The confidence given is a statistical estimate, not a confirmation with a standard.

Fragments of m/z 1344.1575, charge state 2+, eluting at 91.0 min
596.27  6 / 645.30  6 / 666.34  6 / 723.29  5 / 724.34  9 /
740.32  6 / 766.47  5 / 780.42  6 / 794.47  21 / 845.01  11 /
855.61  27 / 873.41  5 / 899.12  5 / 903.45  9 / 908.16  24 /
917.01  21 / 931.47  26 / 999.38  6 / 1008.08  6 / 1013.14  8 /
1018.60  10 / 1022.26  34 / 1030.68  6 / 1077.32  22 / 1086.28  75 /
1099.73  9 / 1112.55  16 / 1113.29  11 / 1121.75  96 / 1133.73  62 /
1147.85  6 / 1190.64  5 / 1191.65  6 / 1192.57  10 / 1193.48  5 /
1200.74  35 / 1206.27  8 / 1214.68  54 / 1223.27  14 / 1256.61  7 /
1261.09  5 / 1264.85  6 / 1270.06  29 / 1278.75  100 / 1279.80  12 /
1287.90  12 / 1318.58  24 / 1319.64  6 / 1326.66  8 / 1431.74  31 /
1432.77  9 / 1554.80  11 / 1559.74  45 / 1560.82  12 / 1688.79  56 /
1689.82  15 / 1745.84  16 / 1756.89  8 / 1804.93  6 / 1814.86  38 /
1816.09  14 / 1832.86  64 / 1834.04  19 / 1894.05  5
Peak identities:
y5	645.30
y7 +PI	855.61
y11	1256.61
y14 +GQL	1554.80
y16 +SD	1756.89
y17 +H	1894.05
b3 +(+229.16)-YLC(+57.02)	666.34
b4 +G	723.29
b5 +A	794.47
b6 +H	931.47
b7 +S	1018.60
b8 +D	1133.73
b9 +G	1190.64
b10 +Q	1318.58
b11 +L	1431.74
b12 +Q	1559.74
b12++	780.42
b13 +E	1688.79
b13++	845.01
b14 +G	1745.84
b14++	873.41
b15 +S	1832.86
b15++	917.01
b17++ +PI	1022.26
b18++ +Q	1086.28
b19++ +A	1121.75
b20++ +W	1214.68
b21++ +Q	1278.75
b15-H2O	1814.86
a5	766.47
a6	903.45
a15	1804.93
b10 M+1	1319.64
b11 M+1	1432.77
b12 M+1	1560.82
b13 M+1	1689.82
b15 M+1	1834.04
Shortlist:
  (+229.16)-YLC(+57.02)GAHSDGQLQEGSPIQAWQL (confidence 99%)
Modifications: a TMT 6/10/11-plex tag on the N-terminus and carbamidomethylation on C3
Chemical formula: C115[13C]4H180N31[15N]O37S
Calculated mass: 2686.3012 Da
Mass error: -0.3 ppm
Explained intensity: 76%
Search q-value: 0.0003
Protein match: Polymeric immunoglobulin receptor (PIGR, P01833)
Location: 323-344
Taxon: Homo sapiens
Precursor neutral mass: 2686.300 Da
Order not shown by the fragments: Y1-C3, P16-I17

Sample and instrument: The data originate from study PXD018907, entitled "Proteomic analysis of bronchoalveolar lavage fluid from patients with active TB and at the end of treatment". organism=Homo sapiens. Conditions of this sample: material: bronchoalveolar lavage fluid supernatant; mixed groups: active TB pretreatment and end of treatment in one TMT set; extract: albumin and IgG depleted, C18 StageTip fractionated peptides; fraction: fraction 5. The digest was prepared with trypsin. The fragmentation method was CID, and the measurements were made on Orbitrap Fusion Lumos. Fragments were measured at unit resolution, so match them within 0.5 m/z.